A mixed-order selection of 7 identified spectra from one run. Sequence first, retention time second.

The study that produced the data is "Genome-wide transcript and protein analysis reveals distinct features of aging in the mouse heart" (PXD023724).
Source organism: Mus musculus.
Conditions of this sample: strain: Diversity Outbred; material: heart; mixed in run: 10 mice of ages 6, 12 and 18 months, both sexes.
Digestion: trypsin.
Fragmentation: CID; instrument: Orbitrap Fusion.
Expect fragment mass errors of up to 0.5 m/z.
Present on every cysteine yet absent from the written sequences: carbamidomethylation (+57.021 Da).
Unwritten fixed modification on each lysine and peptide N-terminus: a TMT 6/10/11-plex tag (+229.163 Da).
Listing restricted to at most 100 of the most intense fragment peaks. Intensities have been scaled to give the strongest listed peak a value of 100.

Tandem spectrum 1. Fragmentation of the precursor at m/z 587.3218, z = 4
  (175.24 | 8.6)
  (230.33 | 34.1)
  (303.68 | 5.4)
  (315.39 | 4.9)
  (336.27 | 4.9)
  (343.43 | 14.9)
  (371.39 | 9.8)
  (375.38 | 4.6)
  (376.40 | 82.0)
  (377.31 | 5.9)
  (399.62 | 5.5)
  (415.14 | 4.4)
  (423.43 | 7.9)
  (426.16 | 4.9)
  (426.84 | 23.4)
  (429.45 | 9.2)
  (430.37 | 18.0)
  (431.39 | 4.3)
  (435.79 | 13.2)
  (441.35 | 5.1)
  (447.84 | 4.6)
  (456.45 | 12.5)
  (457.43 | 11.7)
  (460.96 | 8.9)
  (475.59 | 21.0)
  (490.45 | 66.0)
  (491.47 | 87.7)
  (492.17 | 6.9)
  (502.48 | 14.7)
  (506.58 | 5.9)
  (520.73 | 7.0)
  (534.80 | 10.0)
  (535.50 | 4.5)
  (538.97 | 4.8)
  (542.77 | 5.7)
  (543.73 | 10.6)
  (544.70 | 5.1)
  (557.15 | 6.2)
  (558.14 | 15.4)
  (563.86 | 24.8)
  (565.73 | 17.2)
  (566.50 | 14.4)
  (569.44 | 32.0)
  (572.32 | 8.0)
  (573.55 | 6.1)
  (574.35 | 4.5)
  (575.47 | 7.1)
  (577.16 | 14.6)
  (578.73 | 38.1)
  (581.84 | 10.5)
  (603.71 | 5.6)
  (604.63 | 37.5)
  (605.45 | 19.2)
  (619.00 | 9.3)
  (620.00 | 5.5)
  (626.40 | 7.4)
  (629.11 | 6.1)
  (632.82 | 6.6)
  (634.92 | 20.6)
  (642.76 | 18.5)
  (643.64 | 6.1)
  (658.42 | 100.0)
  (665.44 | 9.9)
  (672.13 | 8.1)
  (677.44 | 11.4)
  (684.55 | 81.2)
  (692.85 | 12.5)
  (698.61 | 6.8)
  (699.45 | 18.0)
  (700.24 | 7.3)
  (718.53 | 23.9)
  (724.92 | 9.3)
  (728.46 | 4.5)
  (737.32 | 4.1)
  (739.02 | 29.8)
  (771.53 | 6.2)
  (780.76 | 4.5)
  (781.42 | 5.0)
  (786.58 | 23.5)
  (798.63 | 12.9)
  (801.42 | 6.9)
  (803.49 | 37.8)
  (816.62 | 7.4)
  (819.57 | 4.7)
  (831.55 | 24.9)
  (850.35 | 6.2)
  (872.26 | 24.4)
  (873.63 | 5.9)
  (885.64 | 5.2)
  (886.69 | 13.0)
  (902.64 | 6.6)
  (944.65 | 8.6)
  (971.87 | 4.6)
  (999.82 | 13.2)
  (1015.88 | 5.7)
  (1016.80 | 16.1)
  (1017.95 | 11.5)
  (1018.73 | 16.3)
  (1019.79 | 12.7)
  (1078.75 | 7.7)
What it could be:
1. SIIDQYELREEHLDK (near certain)
Fragment annotation:
- 371.39: y_4++
- 376.40: y_1
- 377.31: y_1 M+1
- 430.37: b_2
- 431.39: b_2 M+1
- 491.47: y_2
- 569.44: y_7-H2O++
- 578.73: y_7++
- 604.63: y_3
- 605.45: y_3 M+1
- 634.92: y_8++
- 658.42: b_4
- 665.44: b_9-H2O++
- 699.45: y_9++
- 739.02: b_10++
- 786.58: b_5
- 803.49: b_11++
- 872.26: b_12++
- 902.64: y_12++
- 1015.88: y_14++
- 1078.75: b_7
tR = 78.0 min

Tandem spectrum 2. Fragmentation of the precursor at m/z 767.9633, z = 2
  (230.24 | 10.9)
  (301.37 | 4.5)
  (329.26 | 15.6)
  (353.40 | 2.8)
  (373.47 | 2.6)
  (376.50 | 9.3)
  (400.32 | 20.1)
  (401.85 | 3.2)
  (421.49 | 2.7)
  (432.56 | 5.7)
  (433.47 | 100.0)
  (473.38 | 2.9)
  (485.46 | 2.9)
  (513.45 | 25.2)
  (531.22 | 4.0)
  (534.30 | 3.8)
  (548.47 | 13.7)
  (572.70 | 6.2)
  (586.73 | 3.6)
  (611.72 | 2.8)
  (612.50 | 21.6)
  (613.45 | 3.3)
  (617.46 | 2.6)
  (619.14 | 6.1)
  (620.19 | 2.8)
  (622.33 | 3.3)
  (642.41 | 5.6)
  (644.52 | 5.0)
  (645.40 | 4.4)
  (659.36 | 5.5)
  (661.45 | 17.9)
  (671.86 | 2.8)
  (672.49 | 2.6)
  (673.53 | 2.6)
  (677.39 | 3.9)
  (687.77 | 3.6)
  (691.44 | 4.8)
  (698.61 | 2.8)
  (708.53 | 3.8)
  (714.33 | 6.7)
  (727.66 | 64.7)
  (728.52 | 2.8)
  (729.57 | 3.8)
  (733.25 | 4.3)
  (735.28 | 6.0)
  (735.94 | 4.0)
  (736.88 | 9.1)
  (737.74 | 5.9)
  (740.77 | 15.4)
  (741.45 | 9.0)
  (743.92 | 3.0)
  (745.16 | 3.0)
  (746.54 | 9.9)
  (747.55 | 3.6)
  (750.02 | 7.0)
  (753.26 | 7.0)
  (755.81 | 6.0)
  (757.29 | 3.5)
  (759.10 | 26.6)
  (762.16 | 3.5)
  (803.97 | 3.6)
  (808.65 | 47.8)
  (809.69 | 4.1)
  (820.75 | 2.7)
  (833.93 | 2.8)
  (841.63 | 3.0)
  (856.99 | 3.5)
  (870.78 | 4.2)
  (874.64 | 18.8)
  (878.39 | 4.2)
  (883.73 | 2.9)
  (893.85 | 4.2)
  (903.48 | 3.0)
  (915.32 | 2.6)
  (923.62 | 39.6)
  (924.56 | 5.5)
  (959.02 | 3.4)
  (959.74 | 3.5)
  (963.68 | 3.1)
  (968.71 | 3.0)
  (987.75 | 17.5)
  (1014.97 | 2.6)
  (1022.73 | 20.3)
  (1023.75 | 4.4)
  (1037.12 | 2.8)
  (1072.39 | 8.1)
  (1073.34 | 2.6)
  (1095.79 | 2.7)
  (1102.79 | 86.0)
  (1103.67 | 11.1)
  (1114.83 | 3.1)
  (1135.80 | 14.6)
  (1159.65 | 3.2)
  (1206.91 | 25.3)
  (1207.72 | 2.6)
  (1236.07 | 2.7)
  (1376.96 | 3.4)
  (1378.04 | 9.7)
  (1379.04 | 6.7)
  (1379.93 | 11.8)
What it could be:
1. VALVDFLDGK (near certain)
Fragment annotation:
- 301.37: a_1
- 329.26: b_1
- 376.50: y_1
- 400.32: b_2
- 433.47: y_2
- 485.46: a_3
- 513.45: b_3
- 548.47: y_3
- 612.50: b_4
- 613.45: b_4 M+1
- 644.52: y_4-NH3
- 661.45: y_4
- 727.66: b_5
- 728.52: b_5 M+1
- 759.10: p-H2O++
- 808.65: y_5
- 809.69: y_5 M+1
- 874.64: b_6
- 923.62: y_6
- 924.56: y_6 M+1
- 959.74: a_7
- 987.75: b_7
- 1022.73: y_7
- 1023.75: y_7 M+1
- 1102.79: b_8
- 1103.67: b_8 M+1
- 1135.80: y_8
- 1206.91: y_9
- 1207.72: y_9 M+1
tR = 157.4 min

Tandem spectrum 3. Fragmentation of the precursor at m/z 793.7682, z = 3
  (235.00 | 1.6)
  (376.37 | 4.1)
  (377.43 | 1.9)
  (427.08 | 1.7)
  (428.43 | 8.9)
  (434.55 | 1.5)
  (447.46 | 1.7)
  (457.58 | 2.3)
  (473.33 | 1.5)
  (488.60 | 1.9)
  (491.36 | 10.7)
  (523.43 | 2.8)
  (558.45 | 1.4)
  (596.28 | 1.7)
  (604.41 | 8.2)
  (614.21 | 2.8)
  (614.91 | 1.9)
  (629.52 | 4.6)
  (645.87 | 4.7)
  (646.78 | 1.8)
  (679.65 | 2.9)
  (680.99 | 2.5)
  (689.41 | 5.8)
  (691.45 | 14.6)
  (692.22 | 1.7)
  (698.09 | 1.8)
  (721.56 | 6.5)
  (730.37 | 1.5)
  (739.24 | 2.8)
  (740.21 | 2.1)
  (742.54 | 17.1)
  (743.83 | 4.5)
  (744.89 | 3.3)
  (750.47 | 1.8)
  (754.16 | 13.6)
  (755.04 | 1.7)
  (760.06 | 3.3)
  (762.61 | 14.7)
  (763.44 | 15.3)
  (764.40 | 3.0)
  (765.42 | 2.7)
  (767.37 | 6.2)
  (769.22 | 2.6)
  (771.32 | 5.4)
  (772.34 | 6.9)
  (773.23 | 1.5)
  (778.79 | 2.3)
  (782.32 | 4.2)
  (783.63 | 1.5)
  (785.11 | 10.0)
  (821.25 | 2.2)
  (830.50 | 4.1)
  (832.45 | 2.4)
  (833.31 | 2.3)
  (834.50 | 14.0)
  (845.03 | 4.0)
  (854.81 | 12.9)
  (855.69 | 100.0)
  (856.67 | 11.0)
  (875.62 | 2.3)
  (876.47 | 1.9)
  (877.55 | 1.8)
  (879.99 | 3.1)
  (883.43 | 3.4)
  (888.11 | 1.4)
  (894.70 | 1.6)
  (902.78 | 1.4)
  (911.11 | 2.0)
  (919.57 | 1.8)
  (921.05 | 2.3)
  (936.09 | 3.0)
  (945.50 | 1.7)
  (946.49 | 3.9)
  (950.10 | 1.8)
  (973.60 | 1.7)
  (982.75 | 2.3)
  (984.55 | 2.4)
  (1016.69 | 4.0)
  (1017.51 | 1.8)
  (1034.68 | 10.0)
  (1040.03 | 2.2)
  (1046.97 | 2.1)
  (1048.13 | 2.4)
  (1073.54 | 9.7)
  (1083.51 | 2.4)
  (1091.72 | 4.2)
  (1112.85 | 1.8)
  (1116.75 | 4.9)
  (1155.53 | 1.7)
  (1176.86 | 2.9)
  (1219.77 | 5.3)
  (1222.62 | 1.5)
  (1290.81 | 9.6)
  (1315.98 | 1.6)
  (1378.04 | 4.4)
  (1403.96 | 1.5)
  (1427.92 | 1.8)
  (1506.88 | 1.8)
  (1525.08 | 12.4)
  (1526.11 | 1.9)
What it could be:
1. VTGAALIPPPGETALASLGQASE (near certain)
Fragment annotation:
- 428.43: b_7++
- 491.36: y_5
- 604.41: y_6
- 629.52: b_5
- 691.45: y_7
- 742.54: b_6
- 754.16: y_16-H2O++
- 762.61: y_8
- 845.03: b_16++
- 855.69: b_7
- 856.67: b_7 M+1
- 875.62: y_9
- 946.49: y_10
- 1073.54: b_21++
- 1116.75: b_22++
tR = 153.5 min

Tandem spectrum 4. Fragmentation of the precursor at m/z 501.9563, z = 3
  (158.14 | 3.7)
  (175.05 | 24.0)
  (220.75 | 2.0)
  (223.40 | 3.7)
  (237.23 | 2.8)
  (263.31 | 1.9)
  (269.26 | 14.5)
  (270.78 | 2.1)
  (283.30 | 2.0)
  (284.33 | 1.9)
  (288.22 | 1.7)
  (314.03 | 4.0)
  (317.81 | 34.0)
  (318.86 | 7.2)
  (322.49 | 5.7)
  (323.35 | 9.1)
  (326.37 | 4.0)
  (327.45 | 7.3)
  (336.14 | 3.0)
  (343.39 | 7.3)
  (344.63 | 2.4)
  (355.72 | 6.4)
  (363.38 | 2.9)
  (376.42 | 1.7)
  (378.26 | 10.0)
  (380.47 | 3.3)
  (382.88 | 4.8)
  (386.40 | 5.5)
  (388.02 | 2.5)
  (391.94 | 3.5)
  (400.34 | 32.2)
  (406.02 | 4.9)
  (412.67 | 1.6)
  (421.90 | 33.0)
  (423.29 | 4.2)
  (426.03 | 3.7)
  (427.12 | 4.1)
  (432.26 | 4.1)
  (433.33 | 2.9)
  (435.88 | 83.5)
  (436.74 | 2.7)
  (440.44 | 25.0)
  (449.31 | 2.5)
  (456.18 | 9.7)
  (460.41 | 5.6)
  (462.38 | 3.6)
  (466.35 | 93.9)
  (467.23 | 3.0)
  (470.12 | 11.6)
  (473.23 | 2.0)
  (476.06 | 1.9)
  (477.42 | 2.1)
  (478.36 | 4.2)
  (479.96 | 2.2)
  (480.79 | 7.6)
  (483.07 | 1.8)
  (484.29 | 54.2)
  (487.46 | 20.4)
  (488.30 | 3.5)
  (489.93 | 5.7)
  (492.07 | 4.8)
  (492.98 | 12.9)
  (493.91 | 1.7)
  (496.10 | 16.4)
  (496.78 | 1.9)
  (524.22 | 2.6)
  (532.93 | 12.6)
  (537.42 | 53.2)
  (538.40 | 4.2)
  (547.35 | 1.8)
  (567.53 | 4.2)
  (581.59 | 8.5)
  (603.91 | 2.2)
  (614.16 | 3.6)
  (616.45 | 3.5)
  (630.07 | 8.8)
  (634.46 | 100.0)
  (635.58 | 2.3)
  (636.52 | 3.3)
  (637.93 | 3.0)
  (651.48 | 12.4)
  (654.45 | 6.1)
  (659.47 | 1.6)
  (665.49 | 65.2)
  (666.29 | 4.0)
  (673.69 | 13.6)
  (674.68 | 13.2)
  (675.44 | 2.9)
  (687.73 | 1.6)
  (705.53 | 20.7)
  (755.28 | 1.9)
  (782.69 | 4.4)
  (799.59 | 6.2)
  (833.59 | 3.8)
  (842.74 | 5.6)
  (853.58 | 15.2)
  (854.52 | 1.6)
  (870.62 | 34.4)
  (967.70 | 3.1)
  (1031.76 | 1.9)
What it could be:
1. RSPTQAPPPPAR (near certain)
Fragment annotation:
- 269.26: y_5++
- 317.81: y_6++
- 343.39: y_3
- 386.40: b_1
- 400.34: b_5++
- 423.29: y_4-NH3
- 435.88: b_6++
- 440.44: y_4
- 484.29: b_7++
- 496.10: p-H2O+++
- 532.93: b_8++
- 537.42: y_5
- 538.40: y_5 M+1
- 581.59: b_9++
- 630.07: b_10++
- 634.46: y_6
- 635.58: y_6 M+1
- 654.45: b_4-NH3
- 665.49: b_11++
- 705.53: y_7
- 799.59: b_5
- 833.59: y_8
- 853.58: b_6-NH3
- 854.52: b_6-NH3 M+1
- 870.62: b_6
- 967.70: b_7
- 1031.76: y_10
tR = 10.3 min

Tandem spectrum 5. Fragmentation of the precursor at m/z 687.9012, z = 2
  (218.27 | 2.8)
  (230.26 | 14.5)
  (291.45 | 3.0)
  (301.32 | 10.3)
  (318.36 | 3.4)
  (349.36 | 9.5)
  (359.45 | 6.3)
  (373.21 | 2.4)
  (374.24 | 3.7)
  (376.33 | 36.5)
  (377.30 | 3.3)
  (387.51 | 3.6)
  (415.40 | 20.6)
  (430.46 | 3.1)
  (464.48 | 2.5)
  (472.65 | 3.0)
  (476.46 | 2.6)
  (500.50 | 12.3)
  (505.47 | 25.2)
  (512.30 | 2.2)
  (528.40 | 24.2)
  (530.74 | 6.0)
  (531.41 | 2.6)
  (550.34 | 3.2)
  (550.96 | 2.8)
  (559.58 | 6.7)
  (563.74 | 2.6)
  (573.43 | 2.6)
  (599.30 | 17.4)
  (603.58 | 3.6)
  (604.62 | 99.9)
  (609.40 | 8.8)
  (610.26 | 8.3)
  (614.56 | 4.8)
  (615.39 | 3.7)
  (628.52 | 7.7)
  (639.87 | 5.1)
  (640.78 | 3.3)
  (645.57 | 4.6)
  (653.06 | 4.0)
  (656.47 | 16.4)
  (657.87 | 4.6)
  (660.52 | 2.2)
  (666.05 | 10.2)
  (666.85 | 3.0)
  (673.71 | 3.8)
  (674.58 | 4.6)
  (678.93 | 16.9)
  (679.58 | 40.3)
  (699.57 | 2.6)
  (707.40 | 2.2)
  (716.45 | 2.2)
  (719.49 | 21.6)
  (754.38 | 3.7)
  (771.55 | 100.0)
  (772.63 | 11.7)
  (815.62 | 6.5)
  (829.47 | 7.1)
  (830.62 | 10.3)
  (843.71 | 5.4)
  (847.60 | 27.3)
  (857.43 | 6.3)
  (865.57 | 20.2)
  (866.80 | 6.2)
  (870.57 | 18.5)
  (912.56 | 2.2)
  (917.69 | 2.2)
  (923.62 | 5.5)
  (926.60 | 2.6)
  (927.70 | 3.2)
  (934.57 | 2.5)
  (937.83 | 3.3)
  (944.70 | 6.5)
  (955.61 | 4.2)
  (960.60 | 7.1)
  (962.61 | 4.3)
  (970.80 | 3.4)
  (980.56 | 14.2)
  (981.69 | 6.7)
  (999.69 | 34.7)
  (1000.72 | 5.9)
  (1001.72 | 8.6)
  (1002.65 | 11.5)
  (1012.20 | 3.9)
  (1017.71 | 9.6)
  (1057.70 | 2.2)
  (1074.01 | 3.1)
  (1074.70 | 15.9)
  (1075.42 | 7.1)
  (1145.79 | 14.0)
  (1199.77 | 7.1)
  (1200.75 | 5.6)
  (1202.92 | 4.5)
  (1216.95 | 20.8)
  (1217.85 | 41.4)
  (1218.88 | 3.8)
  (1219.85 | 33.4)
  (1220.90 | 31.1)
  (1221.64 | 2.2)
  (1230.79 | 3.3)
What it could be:
1. ANIQDVEK (near certain)
Fragment annotation:
- 301.32: b_1
- 359.45: y_1-NH3
- 376.33: y_1
- 377.30: y_1 M+1
- 415.40: b_2
- 500.50: a_3
- 505.47: y_2
- 528.40: b_3
- 604.62: y_3
- 628.52: a_4
- 656.47: b_4
- 678.93: p-H2O++
- 719.49: y_4
- 771.55: b_5
- 772.63: b_5 M+1
- 829.47: y_5-H2O
- 830.62: y_5-NH3
- 847.60: y_5
- 870.57: b_6
- 960.60: y_6
- 999.69: b_7
- 1000.72: b_7 M+1
- 1057.70: y_7-NH3
- 1074.70: y_7
tR = 39.8 min

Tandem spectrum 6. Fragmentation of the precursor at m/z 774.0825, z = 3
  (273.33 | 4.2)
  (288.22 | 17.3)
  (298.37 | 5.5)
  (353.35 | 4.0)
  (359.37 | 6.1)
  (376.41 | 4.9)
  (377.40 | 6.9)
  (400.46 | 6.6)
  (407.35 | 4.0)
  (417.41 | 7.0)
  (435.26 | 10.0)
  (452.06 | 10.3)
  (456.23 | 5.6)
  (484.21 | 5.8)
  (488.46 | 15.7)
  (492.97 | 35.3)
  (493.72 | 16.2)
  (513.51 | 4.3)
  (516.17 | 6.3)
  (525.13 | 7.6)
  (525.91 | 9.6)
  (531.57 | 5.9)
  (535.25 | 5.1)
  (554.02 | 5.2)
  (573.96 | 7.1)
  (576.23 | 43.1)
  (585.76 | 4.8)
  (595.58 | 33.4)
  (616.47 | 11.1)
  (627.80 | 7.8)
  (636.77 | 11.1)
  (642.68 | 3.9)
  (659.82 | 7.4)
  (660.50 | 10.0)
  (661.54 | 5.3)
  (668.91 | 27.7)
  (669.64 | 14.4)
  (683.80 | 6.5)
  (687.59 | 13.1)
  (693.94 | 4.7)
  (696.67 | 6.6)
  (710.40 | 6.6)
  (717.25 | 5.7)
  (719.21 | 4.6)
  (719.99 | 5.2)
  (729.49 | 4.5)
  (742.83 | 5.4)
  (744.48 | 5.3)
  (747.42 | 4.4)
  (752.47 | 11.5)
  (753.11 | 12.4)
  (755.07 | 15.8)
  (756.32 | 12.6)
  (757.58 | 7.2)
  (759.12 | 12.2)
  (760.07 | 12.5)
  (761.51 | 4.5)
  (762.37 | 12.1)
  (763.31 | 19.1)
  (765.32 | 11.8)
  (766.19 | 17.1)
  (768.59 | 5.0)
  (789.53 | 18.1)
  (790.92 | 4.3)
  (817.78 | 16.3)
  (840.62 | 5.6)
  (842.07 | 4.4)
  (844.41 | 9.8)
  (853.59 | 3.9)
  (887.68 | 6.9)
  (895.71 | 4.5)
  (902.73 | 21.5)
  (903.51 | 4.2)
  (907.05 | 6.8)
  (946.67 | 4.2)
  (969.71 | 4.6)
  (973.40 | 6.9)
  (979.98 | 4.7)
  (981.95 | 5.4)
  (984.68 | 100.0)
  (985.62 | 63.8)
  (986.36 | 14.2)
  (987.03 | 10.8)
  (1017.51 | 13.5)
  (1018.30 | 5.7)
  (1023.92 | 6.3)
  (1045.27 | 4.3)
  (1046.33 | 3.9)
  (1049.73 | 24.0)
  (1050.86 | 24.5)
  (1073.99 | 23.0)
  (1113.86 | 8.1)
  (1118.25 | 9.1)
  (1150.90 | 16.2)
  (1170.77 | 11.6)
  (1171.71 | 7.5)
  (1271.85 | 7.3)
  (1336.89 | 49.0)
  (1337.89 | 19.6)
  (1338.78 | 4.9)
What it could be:
1. VALEM[+15.9949]LFTGEPISAQEALR (near certain)
Fragment annotation:
- 288.22: y_2
- 359.37: y_3
- 400.46: b_2
- 452.06: b_6++
- 488.46: y_4
- 492.97: y_9++
- 513.51: b_3
- 576.23: b_8++
- 595.58: b_9-H2O++
- 616.47: y_5
- 636.77: y_12++
- 642.68: b_4
- 668.91: b_10++
- 687.59: y_6
- 765.32: b_12-H2O++
- 789.53: b_5
- 817.78: b_13++
- 887.68: y_8
- 902.73: b_6
- 984.68: y_9
- 985.62: y_9 M+1
- 1017.51: b_17++
- 1049.73: b_7
- 1073.99: b_18++
- 1113.86: y_10
- 1150.90: b_8
- 1170.77: y_11
- 1171.71: y_11 M+1
- 1271.85: y_12
- 1336.89: b_10
- 1337.89: b_10 M+1
tR = 160.1 min

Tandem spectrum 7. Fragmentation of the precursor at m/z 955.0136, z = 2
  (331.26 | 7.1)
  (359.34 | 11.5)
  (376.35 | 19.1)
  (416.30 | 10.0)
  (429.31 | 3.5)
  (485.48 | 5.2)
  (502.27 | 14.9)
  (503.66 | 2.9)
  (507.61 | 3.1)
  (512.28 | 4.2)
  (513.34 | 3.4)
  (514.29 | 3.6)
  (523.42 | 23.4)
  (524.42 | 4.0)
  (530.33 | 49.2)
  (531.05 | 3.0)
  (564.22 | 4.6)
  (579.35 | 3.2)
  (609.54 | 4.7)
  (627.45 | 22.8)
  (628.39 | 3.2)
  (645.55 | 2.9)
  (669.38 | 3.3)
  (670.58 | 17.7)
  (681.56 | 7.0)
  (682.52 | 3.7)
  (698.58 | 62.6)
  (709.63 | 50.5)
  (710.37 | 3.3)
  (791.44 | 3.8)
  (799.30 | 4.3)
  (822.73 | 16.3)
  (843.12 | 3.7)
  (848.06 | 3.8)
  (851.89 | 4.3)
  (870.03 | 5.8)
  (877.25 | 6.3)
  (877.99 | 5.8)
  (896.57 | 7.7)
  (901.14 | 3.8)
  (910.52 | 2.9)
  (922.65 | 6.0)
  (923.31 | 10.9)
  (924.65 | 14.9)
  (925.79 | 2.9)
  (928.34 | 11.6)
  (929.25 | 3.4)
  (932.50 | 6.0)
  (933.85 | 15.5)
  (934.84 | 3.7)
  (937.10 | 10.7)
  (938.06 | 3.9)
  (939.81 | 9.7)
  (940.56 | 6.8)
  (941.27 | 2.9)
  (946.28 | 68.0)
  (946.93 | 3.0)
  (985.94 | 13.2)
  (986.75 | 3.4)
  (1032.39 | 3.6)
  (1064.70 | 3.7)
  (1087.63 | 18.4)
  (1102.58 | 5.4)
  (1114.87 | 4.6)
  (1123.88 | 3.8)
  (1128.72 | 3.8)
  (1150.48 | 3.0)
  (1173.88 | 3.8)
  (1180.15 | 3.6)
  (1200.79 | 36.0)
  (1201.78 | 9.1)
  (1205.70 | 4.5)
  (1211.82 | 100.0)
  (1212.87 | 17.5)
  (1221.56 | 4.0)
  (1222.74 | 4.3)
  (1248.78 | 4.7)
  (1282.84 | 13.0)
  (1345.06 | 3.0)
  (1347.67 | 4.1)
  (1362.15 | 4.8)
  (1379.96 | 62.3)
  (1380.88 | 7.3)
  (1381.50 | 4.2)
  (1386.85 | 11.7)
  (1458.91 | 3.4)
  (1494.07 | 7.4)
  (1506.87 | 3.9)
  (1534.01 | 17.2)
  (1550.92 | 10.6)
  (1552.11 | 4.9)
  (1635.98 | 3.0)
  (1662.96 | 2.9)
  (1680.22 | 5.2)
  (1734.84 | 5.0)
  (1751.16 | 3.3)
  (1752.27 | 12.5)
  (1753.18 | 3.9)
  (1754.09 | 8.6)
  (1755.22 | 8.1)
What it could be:
1. EGNPAPEYIWFK (near certain)
Fragment annotation:
- 331.26: a_1
- 359.34: b_1
- 376.35: y_1
- 416.30: b_2
- 502.27: a_3
- 512.28: b_3-H2O
- 523.42: y_2
- 524.42: y_2 M+1
- 530.33: b_3
- 609.54: b_4-H2O
- 627.45: b_4
- 628.39: b_4 M+1
- 670.58: a_5
- 698.58: b_5
- 709.63: y_3
- 822.73: y_4
- 896.57: a_7
- 924.65: b_7
- 925.79: b_7 M+1
- 946.28: p-H2O++
- 985.94: y_5
- 986.75: y_5 M+1
- 1087.63: b_8
- 1114.87: y_6
- 1200.79: b_9
- 1201.78: b_9 M+1
- 1211.82: y_7
- 1212.87: y_7 M+1
- 1282.84: y_8
- 1379.96: y_9
- 1380.88: y_9 M+1
- 1386.85: b_10
- 1494.07: y_10
- 1534.01: b_11
- 1550.92: y_11
- 1552.11: y_11 M+1
tR = 121.2 min